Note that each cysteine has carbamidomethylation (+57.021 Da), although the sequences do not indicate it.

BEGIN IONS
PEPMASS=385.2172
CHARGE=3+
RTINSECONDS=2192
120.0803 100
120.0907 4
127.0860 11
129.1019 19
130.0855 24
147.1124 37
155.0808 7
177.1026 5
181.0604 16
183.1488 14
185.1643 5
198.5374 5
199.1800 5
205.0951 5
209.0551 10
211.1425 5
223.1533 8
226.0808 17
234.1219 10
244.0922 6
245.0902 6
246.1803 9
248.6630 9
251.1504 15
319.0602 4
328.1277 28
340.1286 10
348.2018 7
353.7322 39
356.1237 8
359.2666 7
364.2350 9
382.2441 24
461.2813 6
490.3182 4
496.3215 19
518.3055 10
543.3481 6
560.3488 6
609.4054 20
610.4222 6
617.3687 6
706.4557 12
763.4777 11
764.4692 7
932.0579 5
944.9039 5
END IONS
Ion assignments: y1 +K = 147.1124 | y2 +V = 246.1803 | y3 +I = 359.2666 | y4 +H = 496.3215 | y4 2+ = 248.6630 | y5 +L = 609.4054 | y6 +P = 706.4557 | y6 2+ = 353.7322 | y7 +G = 763.4777 | y7 2+ = 382.2441 | b2 +EN = 244.0922 | y1-H2O = 129.1019 | y1-NH3 = 130.0855 | b2-H2O = 226.0808 | GP-CO internal = 127.0860 | GP internal = 155.0808 | FG-CO internal = 177.1026 | PL-CO internal = 183.1488 | FG internal = 205.0951 | PL internal = 211.1425 | LH-CO internal = 223.1533 | LH internal = 251.1504 | PLH internal = 348.2018 | LHI internal = 364.2350 | PLHI internal = 461.2813 | PLHIV internal = 560.3488 | imm(F) = 120.0803
Potential peptides:
1. ENFGPLHIVK [0.99]
Calculated mass: 1152.6291 Da; Share of listed intensity explained: 74%; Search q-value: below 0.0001; Neutral mass: 1152.630 Da; Order taken from the database: E1-N2

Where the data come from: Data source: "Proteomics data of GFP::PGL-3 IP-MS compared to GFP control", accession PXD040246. Species sampled: Caenorhabditis elegans. Peptides were generated by digestion with trypsin. Instrument used: Orbitrap Exploris 480. Fragmentation used: HCD.